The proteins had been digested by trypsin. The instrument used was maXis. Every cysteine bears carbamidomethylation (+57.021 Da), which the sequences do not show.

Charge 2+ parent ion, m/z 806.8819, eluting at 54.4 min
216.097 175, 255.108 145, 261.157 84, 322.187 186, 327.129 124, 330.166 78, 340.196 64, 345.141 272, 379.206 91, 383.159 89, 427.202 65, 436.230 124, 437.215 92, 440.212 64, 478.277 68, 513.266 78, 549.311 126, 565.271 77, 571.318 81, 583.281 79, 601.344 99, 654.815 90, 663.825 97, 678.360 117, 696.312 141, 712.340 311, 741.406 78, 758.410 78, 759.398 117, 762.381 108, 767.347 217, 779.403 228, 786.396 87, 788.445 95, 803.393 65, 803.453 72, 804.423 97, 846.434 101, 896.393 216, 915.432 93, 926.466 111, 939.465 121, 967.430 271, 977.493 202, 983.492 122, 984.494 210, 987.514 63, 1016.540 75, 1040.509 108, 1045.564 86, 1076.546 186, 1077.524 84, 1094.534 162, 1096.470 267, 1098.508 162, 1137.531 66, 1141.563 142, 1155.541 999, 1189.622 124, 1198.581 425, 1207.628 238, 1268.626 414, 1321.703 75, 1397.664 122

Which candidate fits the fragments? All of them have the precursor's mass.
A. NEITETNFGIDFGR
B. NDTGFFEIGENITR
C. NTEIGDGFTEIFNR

Selected: C, NTEIGDGFTEIFNR. b and y ion matches: 2 for A, 0 for B and 12 for C.

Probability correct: 99%
Ions assigned:
y3 436.230
y4 549.311
y5 678.360
y6 779.403
y7 926.466
y8 983.492
y9 1098.508
y10 1155.541
y11 1268.626
y12 1397.664
b2 216.097
b3 345.141
y6-NH3 762.381
y10-H2O 1137.531
b3-H2O 327.129
b4-H2O 440.212